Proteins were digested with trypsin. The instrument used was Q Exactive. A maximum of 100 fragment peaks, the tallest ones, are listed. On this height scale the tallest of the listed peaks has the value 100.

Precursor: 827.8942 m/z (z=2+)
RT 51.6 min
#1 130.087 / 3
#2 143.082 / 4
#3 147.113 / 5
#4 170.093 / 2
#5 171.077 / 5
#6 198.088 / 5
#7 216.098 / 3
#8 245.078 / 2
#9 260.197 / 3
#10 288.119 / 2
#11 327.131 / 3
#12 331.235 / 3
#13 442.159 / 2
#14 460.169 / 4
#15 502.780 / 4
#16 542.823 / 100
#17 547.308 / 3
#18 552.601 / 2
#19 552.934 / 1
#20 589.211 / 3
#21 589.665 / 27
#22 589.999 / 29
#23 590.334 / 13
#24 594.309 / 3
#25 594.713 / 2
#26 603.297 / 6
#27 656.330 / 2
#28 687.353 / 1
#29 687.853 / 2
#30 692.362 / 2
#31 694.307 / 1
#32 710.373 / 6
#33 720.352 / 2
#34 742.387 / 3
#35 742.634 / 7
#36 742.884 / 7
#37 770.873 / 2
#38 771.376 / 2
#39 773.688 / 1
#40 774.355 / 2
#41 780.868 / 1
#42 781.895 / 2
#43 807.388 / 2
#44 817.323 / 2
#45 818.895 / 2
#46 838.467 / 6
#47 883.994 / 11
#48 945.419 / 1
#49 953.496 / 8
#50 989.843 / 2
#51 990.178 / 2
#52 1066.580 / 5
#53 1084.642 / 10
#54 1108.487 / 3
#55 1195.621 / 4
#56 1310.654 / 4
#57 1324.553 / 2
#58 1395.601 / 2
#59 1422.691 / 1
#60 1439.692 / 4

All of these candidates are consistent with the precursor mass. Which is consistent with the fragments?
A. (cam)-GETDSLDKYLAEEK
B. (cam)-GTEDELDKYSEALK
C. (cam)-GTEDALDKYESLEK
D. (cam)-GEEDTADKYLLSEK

(cam)-GTEDELDKYSEALK, labeled B. b and y ions with a match: 5 for A, 21 for B, 8 for C and 4 for D.

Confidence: 0.85
Assignments:
ion	m/z
y1	147.113
y2	260.197
y3	331.235
y5	547.308
y6	710.373
y7	838.467
y8	953.496
y9	1066.580
y10	1195.621
y11	1310.654
y12	1439.692
y12^2	720.352
y13^2	770.873
b2	216.098
b4	460.169
b5	589.211
b7	817.323
b8	945.419
b9	1108.487
b11	1324.553
b12	1395.601
y1-17	130.087
y6-18	692.362
b2-18	198.088
b3-18	327.131
b4-18	442.159
precursor-18^2	818.895
int SEA	288.119
y13^2+i	771.376